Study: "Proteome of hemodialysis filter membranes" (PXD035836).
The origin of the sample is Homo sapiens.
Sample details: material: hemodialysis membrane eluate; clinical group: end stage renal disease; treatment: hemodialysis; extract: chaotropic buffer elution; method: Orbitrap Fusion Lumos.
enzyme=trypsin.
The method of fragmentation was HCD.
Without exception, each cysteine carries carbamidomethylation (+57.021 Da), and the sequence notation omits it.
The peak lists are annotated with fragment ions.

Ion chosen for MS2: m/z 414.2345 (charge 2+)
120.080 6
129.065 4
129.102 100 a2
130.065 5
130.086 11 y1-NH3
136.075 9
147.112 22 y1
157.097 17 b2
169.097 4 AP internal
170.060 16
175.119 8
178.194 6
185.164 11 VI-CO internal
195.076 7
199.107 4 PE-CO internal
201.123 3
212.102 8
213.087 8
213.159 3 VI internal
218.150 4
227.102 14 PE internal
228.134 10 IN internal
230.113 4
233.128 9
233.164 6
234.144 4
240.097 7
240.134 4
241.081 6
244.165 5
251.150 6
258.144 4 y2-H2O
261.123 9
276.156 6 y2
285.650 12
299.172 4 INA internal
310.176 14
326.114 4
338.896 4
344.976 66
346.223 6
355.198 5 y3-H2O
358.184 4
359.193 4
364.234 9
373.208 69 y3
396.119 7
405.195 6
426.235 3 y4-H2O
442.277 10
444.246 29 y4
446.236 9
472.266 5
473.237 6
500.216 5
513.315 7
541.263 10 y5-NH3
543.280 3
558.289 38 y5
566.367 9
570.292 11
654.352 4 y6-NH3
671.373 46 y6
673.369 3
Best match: GVINAPEK
Confidence: almost certain, 99%
Mods: none; Formula: C36H62N10O12; Theoretical neutral mass: 826.4549 Da; Precursor mass error: -0.5 ppm; Share of listed intensity explained: 54%; Cleavages seen: 6 of 7; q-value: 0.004; Protein match: Solute carrier family 2, facilitated glucose transporter member 3 (SLC2A3, P11169); Neutral mass: 826.454 Da; Specificity: one end was not made by the enzyme; Order not fixed by the main ion series: G1-V2